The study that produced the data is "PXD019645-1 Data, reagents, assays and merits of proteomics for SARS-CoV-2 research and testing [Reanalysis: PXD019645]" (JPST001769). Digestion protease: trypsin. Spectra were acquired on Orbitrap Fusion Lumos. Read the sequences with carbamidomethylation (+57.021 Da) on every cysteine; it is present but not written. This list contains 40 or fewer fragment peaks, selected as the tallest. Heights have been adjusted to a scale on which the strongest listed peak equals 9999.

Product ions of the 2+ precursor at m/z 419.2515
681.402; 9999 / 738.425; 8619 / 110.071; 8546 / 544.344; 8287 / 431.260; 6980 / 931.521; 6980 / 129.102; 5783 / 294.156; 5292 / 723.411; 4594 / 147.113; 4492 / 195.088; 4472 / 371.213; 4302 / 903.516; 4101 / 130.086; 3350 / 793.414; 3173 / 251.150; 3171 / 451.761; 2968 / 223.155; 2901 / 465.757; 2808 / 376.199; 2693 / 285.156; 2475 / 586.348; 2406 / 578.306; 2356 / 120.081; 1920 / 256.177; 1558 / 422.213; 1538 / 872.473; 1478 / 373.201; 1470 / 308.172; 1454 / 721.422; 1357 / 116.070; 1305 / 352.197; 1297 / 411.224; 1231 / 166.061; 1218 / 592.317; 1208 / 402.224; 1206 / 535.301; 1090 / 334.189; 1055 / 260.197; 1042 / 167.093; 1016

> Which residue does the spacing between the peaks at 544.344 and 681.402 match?
A residue mass of 137.059, that of histidine (H), matches the observed gap of 137.058.

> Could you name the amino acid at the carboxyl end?
Lysine, written K.

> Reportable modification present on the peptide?
Modifications to report: none.

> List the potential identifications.
VGHIGNLK
Estimated confidence: near certain
Alternative assignments: none in contention

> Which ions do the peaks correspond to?
147.113 y1, 260.197 y2, 431.260 y4, 544.344 y5, 681.402 y6, 738.425 y7, 294.156 b3, 578.306 b6, 130.086 y1-NH3, 129.102 a2, 167.093 internal-GH-CO, 195.088 internal-GH, 223.155 internal-HI-CO, 251.150 internal-HI, 285.156 internal-IGN, 308.172 internal-GHI, 422.213 internal-HIGN, 110.071 immonium H

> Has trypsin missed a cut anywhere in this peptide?
Zero.

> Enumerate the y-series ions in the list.
y1, y2, y4, y5, y6 and y7.

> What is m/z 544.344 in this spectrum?
Peak m/z 544.344 -> y5: the last 5 residues (IGNLK), charge 1+.